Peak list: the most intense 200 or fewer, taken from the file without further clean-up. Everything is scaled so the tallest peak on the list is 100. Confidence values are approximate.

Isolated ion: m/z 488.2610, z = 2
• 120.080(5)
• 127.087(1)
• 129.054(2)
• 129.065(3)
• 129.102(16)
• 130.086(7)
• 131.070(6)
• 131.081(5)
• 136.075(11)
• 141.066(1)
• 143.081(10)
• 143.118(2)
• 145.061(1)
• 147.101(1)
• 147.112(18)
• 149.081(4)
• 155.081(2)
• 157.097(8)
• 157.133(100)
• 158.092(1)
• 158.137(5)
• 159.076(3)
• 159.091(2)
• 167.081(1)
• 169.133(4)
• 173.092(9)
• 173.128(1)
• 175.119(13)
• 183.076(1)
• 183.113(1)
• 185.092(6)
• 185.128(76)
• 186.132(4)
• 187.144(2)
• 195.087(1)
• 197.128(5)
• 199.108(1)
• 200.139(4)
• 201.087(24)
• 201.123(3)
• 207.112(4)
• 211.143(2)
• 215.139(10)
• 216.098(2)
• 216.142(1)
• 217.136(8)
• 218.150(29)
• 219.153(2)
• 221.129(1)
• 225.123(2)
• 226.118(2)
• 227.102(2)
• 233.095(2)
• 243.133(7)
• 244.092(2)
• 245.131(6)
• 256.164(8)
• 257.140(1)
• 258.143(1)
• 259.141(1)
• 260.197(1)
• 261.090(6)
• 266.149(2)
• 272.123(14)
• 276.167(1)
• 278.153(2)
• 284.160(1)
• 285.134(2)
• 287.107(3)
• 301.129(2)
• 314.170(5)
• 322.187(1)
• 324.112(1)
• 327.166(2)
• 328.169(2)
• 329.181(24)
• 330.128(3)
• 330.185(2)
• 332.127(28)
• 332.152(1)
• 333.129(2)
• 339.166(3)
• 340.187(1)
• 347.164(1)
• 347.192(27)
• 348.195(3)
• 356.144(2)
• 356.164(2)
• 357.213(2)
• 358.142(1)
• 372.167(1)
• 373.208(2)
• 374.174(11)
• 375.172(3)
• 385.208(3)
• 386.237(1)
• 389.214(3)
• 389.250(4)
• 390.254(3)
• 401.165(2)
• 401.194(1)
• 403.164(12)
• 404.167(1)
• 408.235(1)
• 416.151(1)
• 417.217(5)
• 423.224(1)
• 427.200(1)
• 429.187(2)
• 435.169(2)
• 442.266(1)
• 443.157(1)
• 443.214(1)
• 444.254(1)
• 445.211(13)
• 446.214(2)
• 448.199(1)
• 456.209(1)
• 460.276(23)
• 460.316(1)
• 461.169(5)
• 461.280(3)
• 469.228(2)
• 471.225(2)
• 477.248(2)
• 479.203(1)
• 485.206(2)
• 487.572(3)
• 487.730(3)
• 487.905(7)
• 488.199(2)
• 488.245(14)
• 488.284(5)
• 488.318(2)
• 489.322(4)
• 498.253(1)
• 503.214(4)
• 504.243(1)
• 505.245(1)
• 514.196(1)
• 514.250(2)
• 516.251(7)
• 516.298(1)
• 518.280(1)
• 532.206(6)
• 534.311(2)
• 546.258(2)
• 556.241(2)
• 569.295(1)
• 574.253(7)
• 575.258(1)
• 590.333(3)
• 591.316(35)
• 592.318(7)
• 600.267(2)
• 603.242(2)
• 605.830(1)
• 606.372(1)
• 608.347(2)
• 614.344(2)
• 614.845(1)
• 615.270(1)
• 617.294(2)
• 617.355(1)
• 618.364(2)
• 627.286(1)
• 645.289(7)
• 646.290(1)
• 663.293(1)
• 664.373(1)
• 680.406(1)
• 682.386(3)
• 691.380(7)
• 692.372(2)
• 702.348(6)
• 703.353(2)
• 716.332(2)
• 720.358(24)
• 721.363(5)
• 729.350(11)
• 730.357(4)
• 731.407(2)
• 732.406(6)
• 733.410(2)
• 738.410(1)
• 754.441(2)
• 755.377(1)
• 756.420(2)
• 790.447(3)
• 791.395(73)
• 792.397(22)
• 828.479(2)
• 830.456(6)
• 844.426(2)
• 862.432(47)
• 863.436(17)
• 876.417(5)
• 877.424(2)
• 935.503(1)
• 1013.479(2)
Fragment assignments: 147.112 -> y1, 218.150 -> y2, 347.192 -> y3, 460.276 -> y4, 591.316 -> y5, 720.358 -> y6, 791.395 -> y7, 862.432 -> y8, 185.128 -> b2, 256.164 -> b3, 385.208 -> b4, 516.251 -> b5, 129.102 -> y1-H2O, 130.086 -> y1-NH3, 200.139 -> y2-H2O, 201.123 -> y2-NH3, 329.181 -> y3-H2O, 442.266 -> y4-H2O, 702.348 -> y6-H2O, 844.426 -> y8-H2O, 157.133 -> a2, 357.213 -> a4, 143.081 -> int(AA), 173.092 -> int(AE-CO), 183.076 -> int(AE-H2O), 201.087 -> int(AE), 215.139 -> int(IE-CO), 217.136 -> int(MI-CO), 225.123 -> int(IE-H2O), 233.095 -> int(EM-CO), 243.133 -> int(IE), 245.131 -> int(MI), 261.090 -> int(EM), 272.123 -> int(AAE), 314.170 -> int(IEA), 332.127 -> int(AEM), 356.164 -> int(EMI-H2O), 374.174 -> int(EMI), 403.164 -> int(AAEM), 445.211 -> int(AEMI), 503.214 -> int(EMIE), 158.137 -> a2 iso1, 186.132 -> b2 iso1, 216.142 -> int(IE-CO) iso1, 219.153 -> y2 iso1, 330.185 -> y3-H2O iso1, 333.129 -> int(AEM) iso1, 348.195 -> y3 iso1, 404.167 -> int(AAEM) iso1, 446.214 -> int(AEMI) iso1, 461.280 -> y4 iso1, 592.318 -> y5 iso1, 703.353 -> y6-H2O iso1, 721.363 -> y6 iso1, 792.397 -> y7 iso1, 863.436 -> y8 iso1
Call: LAAEMIEAK
Match confidence: 99%
PTMs: none
Precursor mass error: -3.3 ppm
Matched intensity: 68%
Backbone bonds with an ion: 8 of 8
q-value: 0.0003
Observed mass: 974.507 Da
Residues whose order the peaks leave open: none

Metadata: The biological material was derived from Marchantia polymorpha. The proteins were cleaved with trypsin. Fragmentation by HCD; spectra measured on Orbitrap Exploris 480.